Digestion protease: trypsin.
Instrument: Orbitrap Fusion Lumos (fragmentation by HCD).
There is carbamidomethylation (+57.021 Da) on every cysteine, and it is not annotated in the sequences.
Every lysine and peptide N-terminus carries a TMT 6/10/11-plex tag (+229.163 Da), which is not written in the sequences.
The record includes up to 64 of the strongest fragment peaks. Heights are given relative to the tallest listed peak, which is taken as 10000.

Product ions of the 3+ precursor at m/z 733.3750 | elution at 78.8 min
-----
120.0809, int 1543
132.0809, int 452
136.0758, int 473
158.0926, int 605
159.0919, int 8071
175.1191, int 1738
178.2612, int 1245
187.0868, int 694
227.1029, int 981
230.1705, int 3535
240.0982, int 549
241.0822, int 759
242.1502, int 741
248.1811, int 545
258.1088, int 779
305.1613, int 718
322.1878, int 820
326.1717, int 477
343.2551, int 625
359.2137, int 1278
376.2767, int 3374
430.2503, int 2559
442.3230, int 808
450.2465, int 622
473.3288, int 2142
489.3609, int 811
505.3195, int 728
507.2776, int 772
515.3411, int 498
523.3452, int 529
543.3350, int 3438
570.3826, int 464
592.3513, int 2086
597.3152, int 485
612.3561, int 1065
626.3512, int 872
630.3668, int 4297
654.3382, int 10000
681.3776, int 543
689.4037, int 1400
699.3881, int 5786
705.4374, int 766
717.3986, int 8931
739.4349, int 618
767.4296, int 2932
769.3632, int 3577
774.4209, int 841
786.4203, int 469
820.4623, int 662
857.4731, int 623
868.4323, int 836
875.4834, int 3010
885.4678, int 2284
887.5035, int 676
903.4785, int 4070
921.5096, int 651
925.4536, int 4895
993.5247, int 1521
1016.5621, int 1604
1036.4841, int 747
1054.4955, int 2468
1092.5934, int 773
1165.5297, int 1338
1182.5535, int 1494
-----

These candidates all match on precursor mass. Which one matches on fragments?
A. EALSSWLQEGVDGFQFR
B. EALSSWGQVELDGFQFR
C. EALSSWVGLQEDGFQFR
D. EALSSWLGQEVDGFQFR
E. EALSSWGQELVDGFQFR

Which one? A, EALSSWLQEGVDGFQFR. The counts of b and y ions that match are 17 for A, 12 for B, 12 for C, 15 for D and 13 for E.

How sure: secure
Interpreted peaks: {"imm. F": 120.0809, "y1-NH3": 158.0926, "imm. W": 159.0919, "y1": 175.1191, "tag ion": 230.1705, "int. QE-H2O": 240.0982, "int. LQ": 242.1502, "int. QE": 258.1088, "y2-NH3": 305.1613, "y2": 322.1878, "b1": 359.2137, "b2": 430.2503, "y3": 450.2465, "a3": 515.3411, "b3": 543.3350, "y4": 597.3152, "b4-H2O": 612.3561, "b4": 630.3668, "y5": 654.3382, "a5": 689.4037, "b5-H2O": 699.3881, "b5": 717.3986, "y6": 769.3632, "y7": 868.4323, "a6": 875.4834, "b6-H2O": 885.4678, "b6": 903.4785, "y8": 925.4536, "b7": 1016.5621, "y9-H2O": 1036.4841, "y9": 1054.4955, "y10-NH3": 1165.5297, "y10": 1182.5535}